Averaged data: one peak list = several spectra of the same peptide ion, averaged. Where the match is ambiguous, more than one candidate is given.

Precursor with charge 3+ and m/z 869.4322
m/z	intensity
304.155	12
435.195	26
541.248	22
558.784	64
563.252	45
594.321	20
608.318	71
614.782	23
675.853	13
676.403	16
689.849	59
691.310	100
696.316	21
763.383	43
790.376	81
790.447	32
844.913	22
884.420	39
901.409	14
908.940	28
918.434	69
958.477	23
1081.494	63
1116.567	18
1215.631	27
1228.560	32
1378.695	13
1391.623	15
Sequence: LIAHLQNPNDVYFYQVQQMER, 0.99
Monoisotopic mass: 2605.2747 Da; Share of listed intensity explained: 93%; Bonds covered: 12 of 20; Order taken from the database: L1-Q6, P8-D10, E20-R21
Identified fragments: y2 304.16 | y3 435.20 | y4 563.25 | y5 691.31 | y6 790.38 | y7 918.43 | y8 1081.49 | y8++ 541.25 | y9 1228.56 | y9++ 614.78 | y10 1391.62 | y10++ 696.32 | b6 676.40 | b7 790.45 | b10 1116.57 | b10++ 558.78 | b11 1215.63 | b11++ 608.32 | b12 1378.70 | b12++ 689.85 | b13++ 763.38 | b14++ 844.91 | b15++ 908.94 | b16++ 958.48 | y7-NH3 901.41

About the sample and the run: The sample was sourced from Zea mays. These are CID spectra.